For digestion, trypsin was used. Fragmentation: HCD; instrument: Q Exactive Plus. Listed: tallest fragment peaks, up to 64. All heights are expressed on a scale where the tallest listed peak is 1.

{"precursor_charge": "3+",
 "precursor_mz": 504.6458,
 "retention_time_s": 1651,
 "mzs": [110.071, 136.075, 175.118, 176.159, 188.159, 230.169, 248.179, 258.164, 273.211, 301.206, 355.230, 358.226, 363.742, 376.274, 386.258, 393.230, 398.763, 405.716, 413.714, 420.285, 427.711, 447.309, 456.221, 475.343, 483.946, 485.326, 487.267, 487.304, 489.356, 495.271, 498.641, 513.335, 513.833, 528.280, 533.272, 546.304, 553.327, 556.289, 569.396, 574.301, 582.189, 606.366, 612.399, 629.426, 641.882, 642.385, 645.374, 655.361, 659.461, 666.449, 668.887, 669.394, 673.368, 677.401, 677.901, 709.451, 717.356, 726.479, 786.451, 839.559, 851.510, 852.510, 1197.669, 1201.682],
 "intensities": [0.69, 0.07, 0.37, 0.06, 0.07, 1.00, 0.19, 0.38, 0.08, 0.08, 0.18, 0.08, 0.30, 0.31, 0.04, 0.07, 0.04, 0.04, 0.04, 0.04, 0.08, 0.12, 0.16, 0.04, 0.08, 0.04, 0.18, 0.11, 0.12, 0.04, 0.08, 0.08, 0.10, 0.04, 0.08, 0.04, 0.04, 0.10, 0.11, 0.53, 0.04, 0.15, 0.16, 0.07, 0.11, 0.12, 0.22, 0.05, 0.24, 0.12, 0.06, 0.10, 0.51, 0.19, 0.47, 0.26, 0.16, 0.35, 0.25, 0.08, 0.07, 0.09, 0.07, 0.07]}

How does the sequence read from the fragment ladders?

For precursor m/z 504.6458 and charge 3+: neutral mass 1510.916 Da.

Beginning at water plus a proton (19.018), read the y ions from the C-terminus:
y1 175.118: +156.100 = R
y3 629.426: +454.308 = a gap that fits K(+229.16) + P (order open)
y4 726.479: +97.053 = P
y5 839.559: +113.080 = L/I
Last y ion to whole peptide (MH+): 672.36 = a gap, left open

b series from the N-terminal end, starting value H+ (1.007):
b1 301.206: +300.199 = A with the terminal +229.16
b2 358.226: +57.020 = G
b3 487.267: +129.041 = E
b4 574.301: +87.034 = S
b5 673.368: +99.067 = V
b6 786.451: +113.083 = L/I

The steps fix [TMT6plex]-AGESVLP<gap 454.308>R, where a mass stands for residues that they leave open. Leu and Ile weigh the same, so both are written L.

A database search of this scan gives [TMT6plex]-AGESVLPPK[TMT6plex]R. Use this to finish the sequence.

Gap 454.308 -> PK[TMT6plex] (454.311)
Peptide mass: 1510.924 Da (calculated).

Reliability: almost certain, 99%
Annotated peaks: y1 = 175.118, whole tag = 230.169, a1 = 273.211, b1 = 301.206, y4-NH3 2+ = 355.230, b2 = 358.226, y4 2+ = 363.742, y5 2+ = 420.285, b3 = 487.267, parent-H2O 3+ = 498.641, y7 2+ = 513.335, y7 2+ M+1 = 513.833, a4 = 546.304, b4-H2O = 556.289, b4 = 574.301, y9 2+ = 606.366, y3-NH3 = 612.399, y3 = 629.426, a5 = 645.374, b5-H2O = 655.361, b5 = 673.368, y4-NH3 = 709.451, y4 = 726.479, b6 = 786.451, y5 = 839.559